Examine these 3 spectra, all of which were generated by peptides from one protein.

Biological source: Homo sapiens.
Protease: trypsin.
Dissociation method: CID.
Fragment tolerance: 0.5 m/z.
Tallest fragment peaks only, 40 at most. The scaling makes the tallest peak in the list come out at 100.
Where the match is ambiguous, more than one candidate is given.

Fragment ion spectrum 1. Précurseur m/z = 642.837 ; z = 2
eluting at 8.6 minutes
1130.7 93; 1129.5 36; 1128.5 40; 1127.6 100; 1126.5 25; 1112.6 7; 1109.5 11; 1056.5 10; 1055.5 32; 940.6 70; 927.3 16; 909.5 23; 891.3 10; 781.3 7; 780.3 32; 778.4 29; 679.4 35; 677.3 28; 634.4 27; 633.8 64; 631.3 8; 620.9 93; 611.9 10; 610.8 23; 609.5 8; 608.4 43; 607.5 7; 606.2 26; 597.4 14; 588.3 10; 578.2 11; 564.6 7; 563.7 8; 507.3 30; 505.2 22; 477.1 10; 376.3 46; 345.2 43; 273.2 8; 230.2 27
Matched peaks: 376.3 y1, 507.3 y2, 608.4 y3, 679.4 y4, 780.3 y5, 940.6 y6, 345.2 b1, 505.2 b2, 606.2 b3, 677.3 b4, 778.4 b5, 909.5 b6, 588.3 b3-18, 891.3 b6-18, 477.1 a2, 578.2 a3, 633.8 p-18(2+), 609.5 y3+i, 781.3 y5+i
Rank 1: (+229.16)-DC(+57.02)TATMK(+229.16) [99%]

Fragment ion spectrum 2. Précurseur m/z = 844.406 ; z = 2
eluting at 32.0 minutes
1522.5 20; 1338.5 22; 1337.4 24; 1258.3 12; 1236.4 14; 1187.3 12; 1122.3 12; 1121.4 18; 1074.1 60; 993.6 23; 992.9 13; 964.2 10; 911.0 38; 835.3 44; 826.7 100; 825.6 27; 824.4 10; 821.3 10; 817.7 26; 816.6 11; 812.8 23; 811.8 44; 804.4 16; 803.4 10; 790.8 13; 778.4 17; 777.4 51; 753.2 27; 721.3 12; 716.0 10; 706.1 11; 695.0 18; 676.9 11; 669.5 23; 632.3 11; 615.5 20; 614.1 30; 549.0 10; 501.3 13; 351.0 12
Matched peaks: 351.0 y3, 695.0 y6, 911.0 y8, 1074.1 y9, 1187.3 y10, 1258.3 y11, 614.1 b4, 777.4 b5, 1121.4 b8, 1236.4 b9, 1337.4 b10, 1522.5 b12, 549.0 y5-18, 835.3 p-18(2+), 778.4 b5+i, 1122.3 b8+i, 1338.5 b10+i
Rank 1: (+229.16)-TVAIYSEQDTGQM(+15.99) [99%]

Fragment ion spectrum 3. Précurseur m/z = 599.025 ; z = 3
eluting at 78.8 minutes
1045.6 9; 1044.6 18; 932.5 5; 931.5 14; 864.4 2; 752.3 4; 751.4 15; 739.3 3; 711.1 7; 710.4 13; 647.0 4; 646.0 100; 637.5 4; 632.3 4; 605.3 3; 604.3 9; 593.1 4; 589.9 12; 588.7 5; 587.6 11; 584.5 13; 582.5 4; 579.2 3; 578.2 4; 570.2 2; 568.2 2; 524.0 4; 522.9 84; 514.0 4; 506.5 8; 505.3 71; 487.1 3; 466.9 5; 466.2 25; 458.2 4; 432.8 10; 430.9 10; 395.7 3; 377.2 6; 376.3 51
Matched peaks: 376.3 y1, 505.3 y2, 604.3 y3, 751.4 y4, 864.4 y5, 432.8 y5(2+), 582.5 y9(2+), 632.3 b4, 430.9 b7(2+), 931.5 b8, 466.2 b8(2+), 1044.6 b9, 522.9 b9(2+), 646.0 b11(2+), 710.4 b12(2+), 587.6 b10-18(2+), 377.2 y1+i, 506.5 y2+i, 605.3 y3+i, 752.3 y4+i, 932.5 b8+i, 1045.6 b9+i
Rank 1: (+229.16)-LAAFGNGALFVEK(+229.16) [99%]

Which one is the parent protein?
Pyruvate carboxylase, mitochondrial (PC, P11498).

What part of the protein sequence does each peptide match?
TVAIYSEQDTGQM (63-75), LAAFGNGALFVEK (225-237), DCTATMK (849-855).

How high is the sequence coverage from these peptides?
covered=33; length=1178 residues; coverage=3%